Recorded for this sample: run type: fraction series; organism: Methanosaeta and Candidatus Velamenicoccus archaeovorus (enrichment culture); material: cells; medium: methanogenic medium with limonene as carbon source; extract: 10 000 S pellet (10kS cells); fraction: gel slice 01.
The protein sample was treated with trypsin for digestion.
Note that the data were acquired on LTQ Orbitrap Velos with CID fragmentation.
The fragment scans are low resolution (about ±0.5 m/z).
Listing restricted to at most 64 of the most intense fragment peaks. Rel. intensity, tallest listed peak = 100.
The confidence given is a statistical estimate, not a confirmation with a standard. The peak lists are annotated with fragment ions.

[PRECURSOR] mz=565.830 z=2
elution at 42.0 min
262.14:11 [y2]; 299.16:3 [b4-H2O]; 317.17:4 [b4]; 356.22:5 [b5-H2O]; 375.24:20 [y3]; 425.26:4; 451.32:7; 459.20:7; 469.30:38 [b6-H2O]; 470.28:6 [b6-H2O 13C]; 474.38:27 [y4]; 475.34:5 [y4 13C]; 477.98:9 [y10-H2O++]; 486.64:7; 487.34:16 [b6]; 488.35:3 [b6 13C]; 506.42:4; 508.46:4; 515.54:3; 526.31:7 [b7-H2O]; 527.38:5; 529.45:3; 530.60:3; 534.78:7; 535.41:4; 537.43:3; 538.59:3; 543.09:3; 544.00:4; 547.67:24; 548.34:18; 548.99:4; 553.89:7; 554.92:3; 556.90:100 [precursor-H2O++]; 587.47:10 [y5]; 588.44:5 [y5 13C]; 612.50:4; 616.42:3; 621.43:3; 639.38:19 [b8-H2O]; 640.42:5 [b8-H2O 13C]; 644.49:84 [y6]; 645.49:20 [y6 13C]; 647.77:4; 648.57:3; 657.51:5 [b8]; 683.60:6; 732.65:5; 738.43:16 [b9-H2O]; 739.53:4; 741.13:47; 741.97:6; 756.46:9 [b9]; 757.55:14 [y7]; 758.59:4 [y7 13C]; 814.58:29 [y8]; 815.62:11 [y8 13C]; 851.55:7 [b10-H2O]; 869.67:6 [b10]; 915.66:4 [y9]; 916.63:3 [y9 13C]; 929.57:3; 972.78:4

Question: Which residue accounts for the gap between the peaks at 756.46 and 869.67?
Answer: The step is 113.21; leucine or isoleucine (L/I) has residue mass 113.08 and matches it.

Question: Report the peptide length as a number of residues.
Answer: Peptide length = 12 residues.

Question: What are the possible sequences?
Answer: TGGTGLGLVISR - near certain

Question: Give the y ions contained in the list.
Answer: y2, y3, y4, y5, y6, y7, y8 and y9.

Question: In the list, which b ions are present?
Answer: b4, b6, b8, b9 and b10.

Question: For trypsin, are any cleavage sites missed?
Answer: No.

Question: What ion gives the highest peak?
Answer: The m/z 556.90 peak is precursor-H2O++, meaning the whole peptide after loss of water.